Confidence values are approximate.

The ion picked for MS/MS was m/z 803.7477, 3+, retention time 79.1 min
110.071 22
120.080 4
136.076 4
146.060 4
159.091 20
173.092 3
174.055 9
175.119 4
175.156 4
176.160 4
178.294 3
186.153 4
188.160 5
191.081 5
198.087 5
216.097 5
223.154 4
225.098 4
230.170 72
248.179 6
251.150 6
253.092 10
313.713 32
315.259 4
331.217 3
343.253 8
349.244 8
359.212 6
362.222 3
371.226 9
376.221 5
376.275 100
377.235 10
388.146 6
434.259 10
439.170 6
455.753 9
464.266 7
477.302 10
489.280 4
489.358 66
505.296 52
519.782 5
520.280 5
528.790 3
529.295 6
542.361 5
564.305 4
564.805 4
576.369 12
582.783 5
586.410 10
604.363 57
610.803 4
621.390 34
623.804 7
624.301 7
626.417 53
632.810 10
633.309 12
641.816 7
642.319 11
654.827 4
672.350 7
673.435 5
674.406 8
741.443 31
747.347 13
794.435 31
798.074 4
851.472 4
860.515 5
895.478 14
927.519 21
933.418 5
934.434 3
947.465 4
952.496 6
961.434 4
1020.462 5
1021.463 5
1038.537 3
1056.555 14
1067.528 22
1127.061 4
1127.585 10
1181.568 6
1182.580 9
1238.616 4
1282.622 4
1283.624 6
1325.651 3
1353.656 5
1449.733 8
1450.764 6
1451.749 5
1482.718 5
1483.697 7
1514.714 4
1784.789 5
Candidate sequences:
1) (tmt)-FGAVW(kyn)TGDNTAEWDHLK(tmt), good, 90%
Chemical formula: C104[13C]8H163N25[15N]2O32 | Calculated mass: 2408.2167 Da | Precursor mass error: +1.9 ppm | Matched intensity: 73% | Bonds covered: 16 of 16 | Observed mass: 2408.221 Da
Explained peaks: {"immonium H": 110.071, "immonium F": 120.080, "immonium W": 159.091, "internal-TA": 173.092, "internal-NT-H2O": 198.087, "internal-NT": 216.097, "internal-HL-CO": 223.154, "internal-DH-CO": 225.098, "whole tag": 230.170, "internal-HL": 251.150, "internal-DH": 253.092, "y3^2": 313.713, "a1": 349.244, "y4-H2O^2": 362.222, "y4^2": 371.226, "y1": 376.275, "b1": 377.235, "internal-TGDN": 388.146, "b2": 434.259, "internal-WDH": 439.170, "y5-NH3^2": 455.753, "y5^2": 464.266, "a3": 477.302, "y2": 489.358, "b3": 505.296, "y6-H2O^2": 519.782, "y6-NH3^2": 520.280, "y6^2": 528.790, "y7^2": 564.305, "y7^2 M+1": 564.805, "a4": 576.369, "b4": 604.363, "y3": 626.417, "y4": 741.443, "b5": 794.435, "precursor-NH3^3": 798.074, "b6": 895.478, "y5": 927.519, "b7": 952.496, "y6-H2O": 1038.537, "y6": 1056.555, "b8": 1067.528, "y7": 1127.585, "b9": 1181.568, "b9 M+1": 1182.580, "b10": 1282.622, "b10 M+1": 1283.624, "y9-NH3": 1325.651, "b11": 1353.656, "b12": 1482.718, "y11": 1514.714}

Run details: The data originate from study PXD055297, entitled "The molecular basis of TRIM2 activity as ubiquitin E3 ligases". Species in the dataset: Homo sapiens and Mus musculus. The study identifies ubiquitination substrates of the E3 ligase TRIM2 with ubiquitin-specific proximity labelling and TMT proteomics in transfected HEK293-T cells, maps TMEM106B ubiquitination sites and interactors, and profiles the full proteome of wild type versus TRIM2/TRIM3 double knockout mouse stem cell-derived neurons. The enzyme used for digestion was trypsin. How were the ions fragmented? By HCD.